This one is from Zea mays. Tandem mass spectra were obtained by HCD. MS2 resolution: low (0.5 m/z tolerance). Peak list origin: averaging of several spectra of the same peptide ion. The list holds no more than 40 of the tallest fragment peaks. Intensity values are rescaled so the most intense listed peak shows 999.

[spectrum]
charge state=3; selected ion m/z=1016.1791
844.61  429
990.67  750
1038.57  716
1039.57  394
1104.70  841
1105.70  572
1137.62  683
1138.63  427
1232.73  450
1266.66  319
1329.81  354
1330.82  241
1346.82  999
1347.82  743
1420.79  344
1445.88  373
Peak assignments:
ion	m/z
y11	1346.82
y9	1104.70
y8	990.67
y11 iso1	1347.82
b10	1038.57
b11	1137.62
y9 iso1	1105.70
y10	1232.73
b11 iso1	1138.63
b10 iso1	1039.57
y12	1445.88
b12	1266.66
Suggested sequence: EDINSAHSLAVEATYVNQNFSQQVLLR 90%
Molecular formula: C132H208N38O45; Matched intensity: 84%; Order not shown by the fragments: E1-A10, A13-Y15, F20-R27